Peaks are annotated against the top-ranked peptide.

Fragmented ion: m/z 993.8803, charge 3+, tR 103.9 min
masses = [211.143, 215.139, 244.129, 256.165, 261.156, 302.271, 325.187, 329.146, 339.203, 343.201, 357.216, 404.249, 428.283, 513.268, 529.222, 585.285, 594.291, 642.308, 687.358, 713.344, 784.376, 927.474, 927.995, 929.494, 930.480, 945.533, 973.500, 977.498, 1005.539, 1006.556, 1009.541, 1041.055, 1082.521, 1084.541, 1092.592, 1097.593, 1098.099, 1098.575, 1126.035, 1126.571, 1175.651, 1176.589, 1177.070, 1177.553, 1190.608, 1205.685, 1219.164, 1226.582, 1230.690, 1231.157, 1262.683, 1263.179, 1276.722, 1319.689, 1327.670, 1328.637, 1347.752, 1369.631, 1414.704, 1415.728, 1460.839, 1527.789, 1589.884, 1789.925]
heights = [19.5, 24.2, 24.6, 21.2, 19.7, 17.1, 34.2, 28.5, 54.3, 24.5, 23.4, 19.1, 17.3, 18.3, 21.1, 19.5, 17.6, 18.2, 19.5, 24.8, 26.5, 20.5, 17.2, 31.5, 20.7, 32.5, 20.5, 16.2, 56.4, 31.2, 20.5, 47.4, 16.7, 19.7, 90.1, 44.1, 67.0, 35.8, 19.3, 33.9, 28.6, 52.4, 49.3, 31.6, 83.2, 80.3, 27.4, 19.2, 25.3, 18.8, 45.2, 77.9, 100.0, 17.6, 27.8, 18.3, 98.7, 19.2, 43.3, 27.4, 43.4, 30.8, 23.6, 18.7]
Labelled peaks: 1190.608 is y11+, 1263.179 is y26++ M+1, 1098.099 is y22++ M+1, 1005.539 is y20++, 1041.055 is y21++, 1262.683 is y26++, 1097.593 is y22++, 1414.704 is y13+, 325.187 is b4-H2O+, 1527.789 is y14+, 1175.651 is y24++, 1327.670 is y12+, 1219.164 is y25++, 244.129 is y2-NH3+, 343.201 is b4+, 357.216 is int GVSL, 256.165 is b3+, 261.156 is y2+, 687.358 is b8+, 594.291 is y5+
Peptide candidates:
  VGVSLSSGVIAGVAAAIISHPADSLLSM[Oxidation]VNK: 99%
Explained intensity: 36%; Bonds covered: 15 of 30; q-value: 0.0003; Protein: Mitochondrial carrier family (Esi_0143_0002, D7FKA9); Observed mass: 2978.619 Da

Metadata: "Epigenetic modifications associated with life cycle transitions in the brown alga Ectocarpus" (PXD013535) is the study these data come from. The sample under study is from Ectocarpus siliculosus. For digestion, trypsin was used. Setup: Q Exactive HF-X, HCD.